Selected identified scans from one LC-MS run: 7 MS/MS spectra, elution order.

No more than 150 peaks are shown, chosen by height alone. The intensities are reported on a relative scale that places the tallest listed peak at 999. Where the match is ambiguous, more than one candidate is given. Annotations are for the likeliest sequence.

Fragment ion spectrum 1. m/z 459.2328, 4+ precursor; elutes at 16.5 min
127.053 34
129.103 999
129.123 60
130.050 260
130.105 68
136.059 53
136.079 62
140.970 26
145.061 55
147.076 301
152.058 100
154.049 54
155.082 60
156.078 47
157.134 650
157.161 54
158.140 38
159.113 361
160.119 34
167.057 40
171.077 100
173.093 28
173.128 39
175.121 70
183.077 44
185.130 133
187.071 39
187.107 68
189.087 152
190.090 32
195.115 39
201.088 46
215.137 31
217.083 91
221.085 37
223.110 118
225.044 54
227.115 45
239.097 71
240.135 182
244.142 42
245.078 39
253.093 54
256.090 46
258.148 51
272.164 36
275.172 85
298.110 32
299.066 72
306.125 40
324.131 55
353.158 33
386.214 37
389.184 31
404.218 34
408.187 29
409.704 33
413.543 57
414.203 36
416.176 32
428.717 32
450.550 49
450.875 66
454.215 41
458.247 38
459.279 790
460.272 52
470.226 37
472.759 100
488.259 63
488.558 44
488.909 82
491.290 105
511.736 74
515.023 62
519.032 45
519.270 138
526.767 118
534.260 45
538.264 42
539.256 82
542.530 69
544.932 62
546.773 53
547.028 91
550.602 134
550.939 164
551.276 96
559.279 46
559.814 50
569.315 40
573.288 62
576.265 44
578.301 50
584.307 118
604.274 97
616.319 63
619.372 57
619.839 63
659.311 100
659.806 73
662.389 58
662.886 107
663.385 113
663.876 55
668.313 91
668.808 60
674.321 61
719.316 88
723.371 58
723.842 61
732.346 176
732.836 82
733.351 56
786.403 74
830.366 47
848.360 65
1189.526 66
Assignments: {"147.076": "y1", "275.172": "y2", "404.218": "y3", "719.316": "y6", "848.360": "y7", "539.256": "y9^2", "732.346": "y12^2", "488.558": "y12^3", "550.602": "y14^3", "185.130": "b2", "272.164": "b3", "130.050": "y1-NH3", "258.148": "y2-NH3", "830.366": "y7-H2O", "416.176": "y7-NH3^2", "1189.526": "y10-NH3", "723.842": "y12-NH3^2", "157.134": "a2", "550.939": "y14^3 isotope", "551.276": "y14^3 2nd isotope"}
Proposed peptides:
#1 ALSVKEETKEDAEEKQ [99%]

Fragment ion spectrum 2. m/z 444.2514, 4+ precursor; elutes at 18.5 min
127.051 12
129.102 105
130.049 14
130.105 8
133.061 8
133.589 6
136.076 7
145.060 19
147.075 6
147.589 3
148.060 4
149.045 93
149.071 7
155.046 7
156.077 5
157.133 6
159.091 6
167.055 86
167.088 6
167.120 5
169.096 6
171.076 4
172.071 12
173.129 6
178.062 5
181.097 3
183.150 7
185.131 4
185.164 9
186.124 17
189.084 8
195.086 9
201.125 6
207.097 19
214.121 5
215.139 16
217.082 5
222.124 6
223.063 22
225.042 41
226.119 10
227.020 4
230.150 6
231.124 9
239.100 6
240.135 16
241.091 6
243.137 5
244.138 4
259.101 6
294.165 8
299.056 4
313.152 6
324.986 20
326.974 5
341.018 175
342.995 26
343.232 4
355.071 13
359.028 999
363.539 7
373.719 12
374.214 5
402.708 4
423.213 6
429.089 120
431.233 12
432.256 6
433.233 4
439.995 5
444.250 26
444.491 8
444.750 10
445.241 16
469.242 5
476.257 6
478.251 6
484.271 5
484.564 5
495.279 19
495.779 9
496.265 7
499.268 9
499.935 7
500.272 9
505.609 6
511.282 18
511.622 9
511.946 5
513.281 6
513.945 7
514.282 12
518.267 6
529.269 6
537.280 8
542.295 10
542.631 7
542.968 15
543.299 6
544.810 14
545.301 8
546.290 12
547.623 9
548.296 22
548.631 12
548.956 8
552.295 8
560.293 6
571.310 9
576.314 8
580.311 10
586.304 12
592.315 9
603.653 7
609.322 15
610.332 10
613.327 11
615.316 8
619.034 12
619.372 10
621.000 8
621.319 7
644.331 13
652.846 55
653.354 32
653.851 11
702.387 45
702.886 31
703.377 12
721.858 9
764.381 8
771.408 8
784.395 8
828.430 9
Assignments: {"373.719": "y6^2", "431.233": "y7^2", "495.279": "y8^2", "544.810": "y9^2", "363.539": "y9^3", "609.322": "y10^2", "652.846": "y11^2", "702.387": "y12^2", "511.282": "y13^3", "243.137": "b2", "217.082": "y2-NH3", "644.331": "y11-NH3^2", "215.139": "a2", "343.232": "a3", "439.995": "precursor-NH3^4", "444.250": "precursor^4", "495.779": "y8^2 isotope", "653.354": "y11^2 isotope", "653.851": "y11^2 2nd isotope", "702.886": "y12^2 isotope"}
Proposed peptides:
#1 LEKVSEVKDTVRRQS [90%]

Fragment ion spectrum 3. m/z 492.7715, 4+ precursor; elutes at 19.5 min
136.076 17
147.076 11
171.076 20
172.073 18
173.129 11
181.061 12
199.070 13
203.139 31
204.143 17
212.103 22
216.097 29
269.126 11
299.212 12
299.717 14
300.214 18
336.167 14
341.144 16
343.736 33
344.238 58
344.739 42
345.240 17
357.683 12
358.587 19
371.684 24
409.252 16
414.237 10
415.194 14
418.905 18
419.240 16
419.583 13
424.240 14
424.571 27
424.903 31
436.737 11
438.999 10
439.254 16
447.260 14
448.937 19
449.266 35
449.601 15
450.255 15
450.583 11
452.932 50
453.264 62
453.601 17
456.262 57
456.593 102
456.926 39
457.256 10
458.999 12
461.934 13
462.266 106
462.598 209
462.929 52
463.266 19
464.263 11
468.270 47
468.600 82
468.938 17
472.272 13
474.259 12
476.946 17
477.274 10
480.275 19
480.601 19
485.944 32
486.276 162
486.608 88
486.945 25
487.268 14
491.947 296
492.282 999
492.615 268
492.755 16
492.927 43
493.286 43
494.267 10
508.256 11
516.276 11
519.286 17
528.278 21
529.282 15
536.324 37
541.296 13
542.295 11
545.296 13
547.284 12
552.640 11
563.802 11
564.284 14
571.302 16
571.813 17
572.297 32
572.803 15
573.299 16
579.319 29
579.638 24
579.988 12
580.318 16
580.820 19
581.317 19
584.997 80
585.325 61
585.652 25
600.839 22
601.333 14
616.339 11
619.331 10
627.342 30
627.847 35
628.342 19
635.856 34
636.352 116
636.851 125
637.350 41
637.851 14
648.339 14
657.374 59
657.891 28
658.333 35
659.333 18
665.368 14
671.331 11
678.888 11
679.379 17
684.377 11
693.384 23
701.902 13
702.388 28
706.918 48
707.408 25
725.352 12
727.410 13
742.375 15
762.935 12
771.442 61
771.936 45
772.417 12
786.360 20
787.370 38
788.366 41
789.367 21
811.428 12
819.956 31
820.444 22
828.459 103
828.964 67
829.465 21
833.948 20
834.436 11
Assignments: {"147.076": "y1", "545.296": "y4", "472.272": "y7^2", "536.324": "y8^2", "600.839": "y9^2", "657.374": "y10^2", "706.918": "y11^2", "771.442": "y12^2", "828.459": "y13^2", "552.640": "y13^3", "584.997": "y14^3", "438.999": "y14^4", "216.097": "b2", "648.339": "b11^2", "415.194": "y3-NH3", "528.278": "y4-NH3", "762.935": "y12-NH3^2", "819.956": "y13-NH3^2", "199.070": "b2-NH3", "439.254": "y14^4 isotope", "529.282": "y4-NH3 isotope", "828.964": "y13^2 isotope", "829.465": "y13^2 2nd isotope"}
Proposed peptides:
#1 TNPNEVLEKRNKIREQ [99%]

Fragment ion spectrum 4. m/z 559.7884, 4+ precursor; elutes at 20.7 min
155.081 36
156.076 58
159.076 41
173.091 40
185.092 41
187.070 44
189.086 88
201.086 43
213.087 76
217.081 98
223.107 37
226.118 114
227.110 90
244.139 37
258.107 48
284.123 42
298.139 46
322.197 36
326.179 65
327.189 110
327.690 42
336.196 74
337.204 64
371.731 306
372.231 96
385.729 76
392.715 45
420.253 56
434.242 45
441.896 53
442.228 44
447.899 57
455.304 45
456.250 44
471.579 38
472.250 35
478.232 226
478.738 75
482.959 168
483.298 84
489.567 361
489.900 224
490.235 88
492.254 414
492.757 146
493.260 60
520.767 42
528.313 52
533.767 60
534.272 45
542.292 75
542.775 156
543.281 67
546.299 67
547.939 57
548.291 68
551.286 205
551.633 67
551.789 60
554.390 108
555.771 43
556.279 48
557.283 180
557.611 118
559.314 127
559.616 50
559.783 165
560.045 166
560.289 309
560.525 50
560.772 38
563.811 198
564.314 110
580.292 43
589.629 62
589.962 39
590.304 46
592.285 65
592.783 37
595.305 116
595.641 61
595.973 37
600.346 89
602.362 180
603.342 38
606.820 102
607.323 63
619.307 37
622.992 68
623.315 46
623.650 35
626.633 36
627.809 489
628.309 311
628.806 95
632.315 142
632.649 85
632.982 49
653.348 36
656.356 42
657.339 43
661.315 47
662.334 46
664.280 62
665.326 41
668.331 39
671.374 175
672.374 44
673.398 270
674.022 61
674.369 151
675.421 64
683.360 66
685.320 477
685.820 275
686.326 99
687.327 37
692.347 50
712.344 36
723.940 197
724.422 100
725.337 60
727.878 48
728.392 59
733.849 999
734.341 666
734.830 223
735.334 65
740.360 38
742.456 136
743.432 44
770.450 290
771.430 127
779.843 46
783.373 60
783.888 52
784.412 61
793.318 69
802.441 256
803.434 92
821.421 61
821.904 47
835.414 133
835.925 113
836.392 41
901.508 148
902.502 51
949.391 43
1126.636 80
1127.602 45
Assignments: {"478.232": "y8^2", "592.285": "y10^2", "627.809": "y11^2", "685.320": "y12^2", "733.849": "y13^2", "489.567": "y13^3", "783.373": "y14^2", "674.022": "y18^3", "217.081": "b2", "472.250": "b4", "600.346": "b5", "671.374": "b6", "336.196": "b6^2", "770.450": "b7", "385.729": "b7^2", "187.070": "y2-H2O", "223.107": "y4-NH3^2", "725.337": "y13-NH3^2", "298.139": "b3-H2O", "327.189": "b6-H2O^2", "189.086": "a2", "742.456": "a7", "284.123": "internal PDA", "327.690": "b6-H2O^2 isotope", "478.738": "y8^2 isotope", "489.900": "y13^3 isotope", "490.235": "y13^3 2nd isotope", "592.783": "y10^2 isotope", "628.309": "y11^2 isotope", "628.806": "y11^2 2nd isotope", "672.374": "b6 isotope", "685.820": "y12^2 isotope", "686.326": "y12^2 2nd isotope"}
Proposed peptides:
#1 SEVRKAVPDAVESRYSRTEG [90%]

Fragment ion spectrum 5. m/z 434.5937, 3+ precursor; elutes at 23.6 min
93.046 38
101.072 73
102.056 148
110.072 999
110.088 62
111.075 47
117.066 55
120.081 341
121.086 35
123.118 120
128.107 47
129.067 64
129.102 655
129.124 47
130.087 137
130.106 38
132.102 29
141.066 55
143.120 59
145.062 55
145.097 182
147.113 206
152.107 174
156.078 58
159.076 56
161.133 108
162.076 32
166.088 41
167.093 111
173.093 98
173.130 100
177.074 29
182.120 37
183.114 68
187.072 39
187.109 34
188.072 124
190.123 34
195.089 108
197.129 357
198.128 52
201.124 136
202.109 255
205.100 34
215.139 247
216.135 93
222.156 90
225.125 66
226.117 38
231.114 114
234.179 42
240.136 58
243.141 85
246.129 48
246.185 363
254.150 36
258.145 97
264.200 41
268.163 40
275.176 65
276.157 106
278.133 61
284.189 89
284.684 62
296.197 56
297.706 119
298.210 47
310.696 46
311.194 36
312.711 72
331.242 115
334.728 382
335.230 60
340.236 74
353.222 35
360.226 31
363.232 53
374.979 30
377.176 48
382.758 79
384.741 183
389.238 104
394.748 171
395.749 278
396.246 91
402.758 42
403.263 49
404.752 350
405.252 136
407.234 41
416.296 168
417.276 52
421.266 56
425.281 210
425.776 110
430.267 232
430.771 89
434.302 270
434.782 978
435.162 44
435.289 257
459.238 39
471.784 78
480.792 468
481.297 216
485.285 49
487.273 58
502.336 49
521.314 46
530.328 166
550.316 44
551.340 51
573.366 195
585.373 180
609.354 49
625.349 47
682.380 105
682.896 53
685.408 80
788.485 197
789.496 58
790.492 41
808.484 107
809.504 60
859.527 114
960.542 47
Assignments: {"147.113": "y1", "276.157": "y2", "389.238": "y3", "573.366": "y5", "788.485": "y7", "394.748": "y7^2", "859.527": "y8", "430.267": "y8^2", "480.792": "y9^2", "530.328": "y10^2", "129.102": "y1-H2O", "130.087": "y1-NH3", "258.145": "y2-H2O", "421.266": "y8-H2O^2", "471.784": "y9-H2O^2", "521.314": "y10-H2O^2", "225.125": "b2-H2O", "102.056": "a1", "215.139": "a2", "130.106": "y1-H2O isotope", "430.771": "y8^2 isotope", "481.297": "y9^2 isotope"}
Proposed peptides:
#1 ELVTASKAIIEK [99%]

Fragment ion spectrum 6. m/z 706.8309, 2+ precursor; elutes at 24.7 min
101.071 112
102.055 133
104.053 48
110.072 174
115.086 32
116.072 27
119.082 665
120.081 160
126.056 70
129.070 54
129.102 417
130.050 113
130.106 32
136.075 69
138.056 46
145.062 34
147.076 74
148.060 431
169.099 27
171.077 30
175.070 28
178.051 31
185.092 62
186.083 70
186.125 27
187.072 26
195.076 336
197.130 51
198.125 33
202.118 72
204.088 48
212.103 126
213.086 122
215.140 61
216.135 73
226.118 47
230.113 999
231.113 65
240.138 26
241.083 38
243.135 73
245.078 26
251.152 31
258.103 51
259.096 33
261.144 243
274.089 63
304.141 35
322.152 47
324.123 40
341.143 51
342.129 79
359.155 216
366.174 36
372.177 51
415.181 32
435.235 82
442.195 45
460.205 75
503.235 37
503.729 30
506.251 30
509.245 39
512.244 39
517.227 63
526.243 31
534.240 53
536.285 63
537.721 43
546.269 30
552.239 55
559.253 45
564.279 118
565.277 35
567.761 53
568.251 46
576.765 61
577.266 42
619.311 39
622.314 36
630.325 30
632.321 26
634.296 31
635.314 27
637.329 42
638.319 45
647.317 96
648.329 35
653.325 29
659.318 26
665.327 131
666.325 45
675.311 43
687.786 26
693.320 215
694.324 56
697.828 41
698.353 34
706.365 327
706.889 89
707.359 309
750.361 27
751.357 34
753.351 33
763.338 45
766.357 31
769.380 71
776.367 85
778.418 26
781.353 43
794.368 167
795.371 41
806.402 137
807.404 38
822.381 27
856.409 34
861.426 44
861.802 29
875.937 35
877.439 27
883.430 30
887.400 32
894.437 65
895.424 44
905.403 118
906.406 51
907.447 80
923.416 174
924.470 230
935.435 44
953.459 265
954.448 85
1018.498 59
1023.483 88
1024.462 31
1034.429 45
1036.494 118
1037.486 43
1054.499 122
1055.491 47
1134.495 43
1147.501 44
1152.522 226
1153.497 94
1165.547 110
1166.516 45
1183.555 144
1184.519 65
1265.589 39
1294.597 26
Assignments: {"148.060": "y1", "261.144": "y2", "632.321": "y5", "769.380": "y6", "856.409": "y7", "953.459": "y8", "1054.499": "y9", "1183.555": "y10", "230.113": "b2", "359.155": "b3", "460.205": "b4", "781.353": "b7", "894.437": "b8", "1023.483": "b9", "512.244": "b9^2", "1152.522": "b10", "576.765": "b10^2", "1265.589": "b11", "130.050": "y1-H2O", "243.135": "y2-H2O", "372.177": "y3-H2O", "751.357": "y6-H2O", "935.435": "y8-H2O", "1036.494": "y9-H2O", "1165.547": "y10-H2O", "1294.597": "y11-NH3", "212.103": "b2-H2O", "213.086": "b2-NH3", "341.143": "b3-H2O", "342.129": "b3-NH3", "442.195": "b4-H2O", "763.338": "b7-H2O", "503.235": "b9-H2O^2", "503.729": "b9-NH3^2", "1134.495": "b10-H2O", "567.761": "b10-H2O^2", "568.251": "b10-NH3^2", "202.118": "a2", "753.351": "a7", "697.828": "precursor-H2O^2", "185.092": "internal PS", "241.083": "internal EE-H2O", "251.152": "internal HL", "259.096": "internal EE", "304.141": "internal PSH-H2O", "322.152": "internal PSH", "415.181": "internal ETPS", "435.235": "internal PSHL", "564.279": "internal PSHLE", "693.320": "internal PSHLEE", "101.071": "immonium Q", "102.055": "immonium E", "110.072": "immonium H", "565.277": "internal PSHLE isotope", "577.266": "b10^2 isotope", "694.324": "internal PSHLEE isotope"}
Proposed peptides:
#1 TQETPSHLEELE [99%]

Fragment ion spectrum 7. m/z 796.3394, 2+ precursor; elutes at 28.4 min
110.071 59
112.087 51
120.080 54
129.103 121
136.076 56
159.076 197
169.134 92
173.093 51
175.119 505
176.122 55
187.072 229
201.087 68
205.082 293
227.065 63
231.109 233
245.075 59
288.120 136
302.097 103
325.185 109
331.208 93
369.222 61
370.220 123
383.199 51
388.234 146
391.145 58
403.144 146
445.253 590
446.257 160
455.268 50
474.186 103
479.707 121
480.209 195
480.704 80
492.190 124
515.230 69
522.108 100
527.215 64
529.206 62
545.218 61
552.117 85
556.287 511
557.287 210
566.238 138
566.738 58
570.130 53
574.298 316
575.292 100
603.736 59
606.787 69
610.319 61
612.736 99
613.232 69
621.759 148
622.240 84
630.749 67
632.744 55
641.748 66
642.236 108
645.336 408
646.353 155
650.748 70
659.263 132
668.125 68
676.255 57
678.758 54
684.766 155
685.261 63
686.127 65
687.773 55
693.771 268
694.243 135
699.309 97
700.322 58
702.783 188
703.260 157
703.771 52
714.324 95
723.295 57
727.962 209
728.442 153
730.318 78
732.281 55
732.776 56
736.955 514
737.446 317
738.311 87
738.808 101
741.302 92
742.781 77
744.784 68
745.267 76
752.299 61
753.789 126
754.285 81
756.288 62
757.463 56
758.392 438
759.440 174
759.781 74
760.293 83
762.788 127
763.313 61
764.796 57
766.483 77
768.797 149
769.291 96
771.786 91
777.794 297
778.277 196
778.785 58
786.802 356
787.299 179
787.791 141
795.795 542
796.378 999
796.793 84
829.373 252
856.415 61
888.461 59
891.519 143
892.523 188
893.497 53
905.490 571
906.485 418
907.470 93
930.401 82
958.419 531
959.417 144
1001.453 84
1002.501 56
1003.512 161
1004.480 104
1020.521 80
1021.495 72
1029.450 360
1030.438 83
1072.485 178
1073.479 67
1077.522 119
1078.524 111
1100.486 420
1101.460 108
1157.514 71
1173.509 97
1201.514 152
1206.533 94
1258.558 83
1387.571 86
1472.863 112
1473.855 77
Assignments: {"205.082": "y2", "391.145": "y4", "492.190": "y5", "763.313": "y8", "245.075": "b2", "659.263": "b5", "829.373": "b7", "958.419": "b8", "479.707": "b8^2", "1029.450": "b9", "515.230": "b9^2", "1100.486": "b10", "1201.514": "b11", "1258.558": "b12", "1387.571": "b13", "187.072": "y2-H2O", "474.186": "y5-H2O", "545.218": "y6-H2O", "723.295": "y14-NH3^2", "227.065": "b2-H2O", "642.236": "b5-NH3", "741.302": "b6-NH3", "1001.453": "a9", "1072.485": "a10", "112.087": "immonium R-NH3", "959.417": "b8 isotope", "1073.479": "a10 isotope"}
Proposed peptides:
#1 (ac)-SDEREVAEAATGEDA [99%]

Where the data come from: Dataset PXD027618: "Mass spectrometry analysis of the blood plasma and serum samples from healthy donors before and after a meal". Source species: Homo sapiens. Healthy donors gave serum before a meal and 3, 5, 7 and 9 h after a meal to follow how microbiota-derived (non-human) peptides in the bloodstream change over time after food intake. Serum peptidomes were searched against a combined human and human-microbiota protein database. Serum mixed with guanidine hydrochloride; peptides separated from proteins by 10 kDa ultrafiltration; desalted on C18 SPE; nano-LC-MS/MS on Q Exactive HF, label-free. Recorded for this sample: material: blood serum; clinical group: healthy; extract: endogenous peptides (below 10 kDa ultrafiltrate, C18 desalted). Undigested sample; no protease applied. Spectrometer: Q Exactive HF.